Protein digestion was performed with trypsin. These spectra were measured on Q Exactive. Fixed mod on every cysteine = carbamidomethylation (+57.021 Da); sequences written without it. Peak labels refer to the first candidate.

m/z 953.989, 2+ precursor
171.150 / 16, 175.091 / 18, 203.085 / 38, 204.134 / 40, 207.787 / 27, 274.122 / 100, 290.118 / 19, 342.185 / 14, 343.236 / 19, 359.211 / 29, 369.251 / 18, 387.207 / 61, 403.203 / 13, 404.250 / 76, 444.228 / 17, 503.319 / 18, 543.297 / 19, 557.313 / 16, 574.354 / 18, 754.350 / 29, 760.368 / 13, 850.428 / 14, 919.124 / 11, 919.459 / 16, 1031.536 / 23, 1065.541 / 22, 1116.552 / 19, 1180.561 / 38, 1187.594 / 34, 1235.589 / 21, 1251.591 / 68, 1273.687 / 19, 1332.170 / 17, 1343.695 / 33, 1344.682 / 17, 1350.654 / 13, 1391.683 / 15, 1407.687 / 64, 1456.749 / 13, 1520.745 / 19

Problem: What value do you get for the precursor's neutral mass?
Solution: The value is 1905.963 Da, the product of (m/z − 1.00728) and 2.

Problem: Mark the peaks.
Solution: 204.13 is y2; 404.25 is y4; 503.32 is y5; 574.35 is y6; 850.43 is y8; 1065.54 is y10; 1180.56 is y11; 1251.59 is y12; 1350.65 is y13; 1407.69 is y14; 1520.75 is y15; 203.09 is b2; 274.12 is b3; 387.21 is b4; 557.31 is b6; 1116.55 is y11-CH4SO; 1187.59 is y12-CH4SO; 175.09 is a2; 359.21 is a4

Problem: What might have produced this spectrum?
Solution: AMALLGVADSQM[+15.9949]EAVSLGK
Conf.: firm, 99%

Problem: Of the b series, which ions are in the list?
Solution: b2, b3, b4 and b6.

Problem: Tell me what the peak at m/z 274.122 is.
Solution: m/z 274.122 is identified as b3, representing the first 3 residues (AMA), charge 1+.

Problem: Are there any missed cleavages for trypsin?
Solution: Missed sites: 0.

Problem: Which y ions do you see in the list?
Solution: y2, y4, y5, y6, y8, y10, y11, y12, y13, y14 and y15.